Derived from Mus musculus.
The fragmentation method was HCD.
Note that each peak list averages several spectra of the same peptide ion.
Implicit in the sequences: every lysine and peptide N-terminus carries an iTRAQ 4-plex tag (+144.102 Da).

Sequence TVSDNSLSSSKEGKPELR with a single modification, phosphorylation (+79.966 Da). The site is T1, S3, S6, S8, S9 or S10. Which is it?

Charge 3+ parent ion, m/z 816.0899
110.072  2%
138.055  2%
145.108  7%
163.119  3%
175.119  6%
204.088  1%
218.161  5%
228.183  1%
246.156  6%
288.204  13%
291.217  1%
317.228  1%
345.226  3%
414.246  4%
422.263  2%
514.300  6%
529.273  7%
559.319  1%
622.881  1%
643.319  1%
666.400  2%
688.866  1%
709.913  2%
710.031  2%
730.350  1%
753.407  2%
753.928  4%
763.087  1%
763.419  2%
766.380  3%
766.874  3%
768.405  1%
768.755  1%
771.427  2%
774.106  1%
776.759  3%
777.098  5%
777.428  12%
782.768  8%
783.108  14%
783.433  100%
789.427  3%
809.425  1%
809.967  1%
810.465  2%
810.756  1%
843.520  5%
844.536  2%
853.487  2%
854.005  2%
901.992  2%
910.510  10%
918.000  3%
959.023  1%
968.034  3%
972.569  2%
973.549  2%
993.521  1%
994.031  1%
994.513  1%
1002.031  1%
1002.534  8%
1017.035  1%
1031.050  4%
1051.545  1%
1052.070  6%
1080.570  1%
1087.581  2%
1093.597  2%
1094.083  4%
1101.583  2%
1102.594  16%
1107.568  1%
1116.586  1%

The site is S3, that is, TVS[Phospho]DNSLSSSKEGKPELR. b1 at 246.156 and b2 at 345.226: consistent with S3, not with T1. When tested against y13^2 at 853.487, y14^2 at 910.510 and y15^2 at 968.034, the placement at S3 holds and the placement at S6 does not. y13^2 at 853.487, y14^2 at 910.510 and y15^2 at 968.034 can be matched with the modification on S3, but not with it on S8.

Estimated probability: 99%
Peak annotations:
prec-H3PO4^3 783.433
y2 288.204
y14^2 910.510
y16-H3PO4^2 1002.534
b4-H3PO4 529.273
whole tag 145.108
b1 246.156
y4 514.300
y1 175.119
y17-H3PO4^2 1052.070
a1 218.161
y6 843.520
b16-H3PO4^2 1031.050
b3-H3PO4 414.246
y15^2 968.034
b14-H3PO4^2 918.000
b2 345.226
y7 972.569
y12^2 iso1 810.465
y6 iso1 844.536
b17-H3PO4^2 1087.581
y13^2 853.487
y6^2 422.263
y10^2 709.913
y14-NH3^2 901.992
y9^2 666.400
b6-H3PO4 730.350
b11-H3PO4^2 688.866
b5-H3PO4 643.319
y15-H2O^2 959.023
y12^2 809.967
y8^2 622.881
a2 317.228